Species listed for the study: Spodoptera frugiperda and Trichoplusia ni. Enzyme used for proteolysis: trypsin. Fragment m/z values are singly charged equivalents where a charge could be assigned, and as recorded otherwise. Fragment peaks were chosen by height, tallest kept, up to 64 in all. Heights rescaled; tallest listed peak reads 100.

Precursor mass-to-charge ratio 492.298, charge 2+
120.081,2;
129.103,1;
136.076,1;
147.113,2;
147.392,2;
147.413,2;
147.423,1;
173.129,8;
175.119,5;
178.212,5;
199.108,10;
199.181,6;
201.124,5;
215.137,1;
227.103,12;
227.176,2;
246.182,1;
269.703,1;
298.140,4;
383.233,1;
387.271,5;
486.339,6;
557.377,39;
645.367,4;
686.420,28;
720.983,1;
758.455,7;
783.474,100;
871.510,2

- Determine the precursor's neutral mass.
  The expression (m/z − 1.00728) × 2 evaluates to 982.581 Da.

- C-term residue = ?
  R, arginine.

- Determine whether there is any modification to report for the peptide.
  No, there is none to report.

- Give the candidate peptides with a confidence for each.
  LSPEAVLVR
Confidence: high, 99%

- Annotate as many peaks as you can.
  a2 at 173.129; y1 at 175.119; int PE-28 at 199.108; b2 at 201.124; int PE at 227.103; int PEA at 298.140; y7-18(2+) at 383.233; y3 at 387.271; y4 at 486.339; y5 at 557.377; y6 at 686.420; y7 at 783.474

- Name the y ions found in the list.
  y1, y3, y4, y5, y6 and y7.